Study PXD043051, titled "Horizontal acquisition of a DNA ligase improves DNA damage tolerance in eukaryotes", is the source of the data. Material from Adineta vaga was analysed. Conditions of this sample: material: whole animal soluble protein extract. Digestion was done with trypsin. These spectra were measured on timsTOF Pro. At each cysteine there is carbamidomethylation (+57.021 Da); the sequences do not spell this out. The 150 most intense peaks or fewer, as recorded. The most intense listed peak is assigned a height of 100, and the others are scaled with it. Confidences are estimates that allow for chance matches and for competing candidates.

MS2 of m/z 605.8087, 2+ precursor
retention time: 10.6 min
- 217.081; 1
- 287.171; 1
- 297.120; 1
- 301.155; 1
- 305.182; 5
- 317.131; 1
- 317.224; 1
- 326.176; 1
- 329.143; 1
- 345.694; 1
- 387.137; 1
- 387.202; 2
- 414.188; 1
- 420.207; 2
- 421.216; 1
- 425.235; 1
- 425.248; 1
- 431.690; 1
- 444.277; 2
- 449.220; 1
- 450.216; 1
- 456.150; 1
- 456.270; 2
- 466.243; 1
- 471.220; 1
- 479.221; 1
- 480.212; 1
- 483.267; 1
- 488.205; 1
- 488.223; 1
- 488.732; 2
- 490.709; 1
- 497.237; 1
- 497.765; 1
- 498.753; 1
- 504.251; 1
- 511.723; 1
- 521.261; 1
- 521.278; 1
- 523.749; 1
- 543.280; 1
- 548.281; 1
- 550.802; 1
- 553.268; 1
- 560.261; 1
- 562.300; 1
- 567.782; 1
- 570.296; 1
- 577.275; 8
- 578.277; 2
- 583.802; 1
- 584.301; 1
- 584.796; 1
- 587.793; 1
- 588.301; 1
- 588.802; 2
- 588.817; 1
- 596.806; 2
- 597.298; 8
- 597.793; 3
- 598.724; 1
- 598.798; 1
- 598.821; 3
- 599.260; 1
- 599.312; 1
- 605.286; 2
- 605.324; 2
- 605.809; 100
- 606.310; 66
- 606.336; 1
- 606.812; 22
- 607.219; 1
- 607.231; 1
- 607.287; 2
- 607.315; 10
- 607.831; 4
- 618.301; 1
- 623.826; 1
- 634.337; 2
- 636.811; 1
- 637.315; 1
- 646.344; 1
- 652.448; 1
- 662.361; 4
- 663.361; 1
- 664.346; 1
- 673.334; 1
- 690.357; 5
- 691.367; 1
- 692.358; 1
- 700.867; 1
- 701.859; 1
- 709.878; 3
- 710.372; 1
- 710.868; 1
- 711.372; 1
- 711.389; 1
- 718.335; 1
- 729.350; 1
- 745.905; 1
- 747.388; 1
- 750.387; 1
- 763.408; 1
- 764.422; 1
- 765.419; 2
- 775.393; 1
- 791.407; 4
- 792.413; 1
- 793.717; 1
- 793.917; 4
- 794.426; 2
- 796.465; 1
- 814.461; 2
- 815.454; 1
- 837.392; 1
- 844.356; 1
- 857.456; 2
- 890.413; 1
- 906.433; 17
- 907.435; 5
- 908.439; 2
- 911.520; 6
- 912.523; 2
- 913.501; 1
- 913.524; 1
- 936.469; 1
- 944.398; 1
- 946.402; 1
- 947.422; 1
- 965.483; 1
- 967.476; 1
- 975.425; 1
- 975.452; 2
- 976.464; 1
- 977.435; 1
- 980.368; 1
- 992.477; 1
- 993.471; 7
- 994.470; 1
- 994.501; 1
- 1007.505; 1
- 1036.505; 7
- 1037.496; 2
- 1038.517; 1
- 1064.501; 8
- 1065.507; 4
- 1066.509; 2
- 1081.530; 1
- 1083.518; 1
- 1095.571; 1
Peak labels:
ion	m/z
y3	305.18
y4	420.21
y5	521.26
y6	634.34
b3	449.22
b4	577.28
b5	690.36
b6	791.41
b7	906.43
b8	993.47
b8++	497.24
b9	1064.50
y3-H2O	287.17
y9-H2O	1036.51
b5-NH3	673.33
b6-H2O++	387.20
b8-H2O	975.45
b9-H2O++	523.75
a3	421.22
a5	662.36
a6	763.41
precursor-H2O++	596.81
precursor-NH3++	597.30
precursor++	605.81
int TD	217.08
b4 iso1	578.28
precursor++ iso1	606.31
precursor++ iso2	606.81
a5 iso1	663.36
b5 iso1	691.37
b6 iso1	792.41
b7 iso1	907.44
b7 iso2	908.44
b8-H2O iso1	976.46
b8 iso1	994.47
b9 iso1	1065.51
b9 iso2	1066.51
Likeliest peptide: REYQLTDSAK, probability 0.99
Modifications: none | Formula: C51H83N15O19 | Calculated monoisotopic mass: 1209.5990 Da | Precursor mass error: +3.2 ppm | Intensity explained: 68% | Bond coverage: 7 of 9 | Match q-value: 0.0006 | Measured neutral mass: 1209.603 Da